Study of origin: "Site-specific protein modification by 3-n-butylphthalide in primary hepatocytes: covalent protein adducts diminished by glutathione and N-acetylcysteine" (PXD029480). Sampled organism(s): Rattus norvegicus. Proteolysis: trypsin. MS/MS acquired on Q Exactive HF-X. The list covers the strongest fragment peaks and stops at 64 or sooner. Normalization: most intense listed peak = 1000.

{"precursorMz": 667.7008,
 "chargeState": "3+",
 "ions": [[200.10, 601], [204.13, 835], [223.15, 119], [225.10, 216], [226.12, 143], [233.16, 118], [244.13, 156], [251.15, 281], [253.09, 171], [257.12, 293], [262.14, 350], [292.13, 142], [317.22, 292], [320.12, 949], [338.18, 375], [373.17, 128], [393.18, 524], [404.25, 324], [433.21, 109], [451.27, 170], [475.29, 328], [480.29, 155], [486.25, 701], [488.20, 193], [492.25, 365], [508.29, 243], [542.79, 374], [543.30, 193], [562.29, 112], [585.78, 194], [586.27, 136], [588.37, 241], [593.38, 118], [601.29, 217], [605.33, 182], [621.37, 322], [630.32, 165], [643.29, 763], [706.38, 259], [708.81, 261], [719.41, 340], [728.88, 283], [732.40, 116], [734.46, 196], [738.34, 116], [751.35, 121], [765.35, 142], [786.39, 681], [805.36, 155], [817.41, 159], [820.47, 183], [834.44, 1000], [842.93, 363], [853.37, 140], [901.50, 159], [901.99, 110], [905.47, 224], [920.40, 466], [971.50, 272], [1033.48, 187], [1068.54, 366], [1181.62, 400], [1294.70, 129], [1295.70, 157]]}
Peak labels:
- b2, 200.10
- y2-H2O, 244.13
- b3, 257.12
- y2, 262.14
- int(ISH), 338.18
- y3, 393.18
- y4, 492.25
- y5, 605.33
- y6, 706.38
- y7-NH3, 817.41
- b8, 820.47
- y7, 834.44
- y16++, 901.50
- y8, 905.47
- y9, 1068.54
- y10, 1181.62
- y11, 1294.70
- b12, 1295.70
What it could be:
1) AQGLISHIIYAQTLVMDK (0.99)
Modifications: none
Precursor error: +2.0 ppm
Share of listed intensity explained: 32%
Cleavages seen: 12 of 17
Protein: Glycine N-acyltransferase-like protein (Glyatl1, B1H250)
Position in protein: 239-256
Order not fixed by the main ion series: A1-Q2, L4-H7, D17-K18